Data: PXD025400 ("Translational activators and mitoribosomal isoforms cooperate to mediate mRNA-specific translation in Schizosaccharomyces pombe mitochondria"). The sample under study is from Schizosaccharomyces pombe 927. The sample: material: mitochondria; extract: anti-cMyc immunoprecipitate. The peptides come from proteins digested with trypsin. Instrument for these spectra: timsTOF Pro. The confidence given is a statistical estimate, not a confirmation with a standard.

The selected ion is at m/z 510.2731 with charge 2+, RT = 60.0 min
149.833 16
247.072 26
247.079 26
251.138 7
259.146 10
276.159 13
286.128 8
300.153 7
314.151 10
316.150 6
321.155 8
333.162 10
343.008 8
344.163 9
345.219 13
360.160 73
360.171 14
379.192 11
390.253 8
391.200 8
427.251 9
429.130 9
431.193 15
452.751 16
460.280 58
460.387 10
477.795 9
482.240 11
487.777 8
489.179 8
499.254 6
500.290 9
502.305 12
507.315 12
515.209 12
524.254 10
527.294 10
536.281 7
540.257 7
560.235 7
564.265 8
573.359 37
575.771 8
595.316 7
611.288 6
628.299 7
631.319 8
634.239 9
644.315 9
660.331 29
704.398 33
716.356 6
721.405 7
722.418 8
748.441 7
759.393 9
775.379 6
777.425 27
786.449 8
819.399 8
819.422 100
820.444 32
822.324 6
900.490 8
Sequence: TVDMIALEK (prob. 99%)
PTMs: none | Chemical formula: C44H78N10O15S | Theoretical neutral mass: 1018.5369 Da | Precursor mass error: -5.1 ppm | Share of listed intensity explained: 38% | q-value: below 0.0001 | Source protein: Protein arginine N-methyltransferase skb1 (skb1, P78963) | Location: 352-360 | Organism: Schizosaccharomyces pombe | Measured neutral mass: 1018.532 Da
Matched peaks:
mz,ion
276.16,y2
460.28,y4
573.36,y5
704.40,y6
819.42,y7
316.15,b3
631.32,b6
900.49,y8-H2O
360.16,internal DMI
431.19,internal DMIA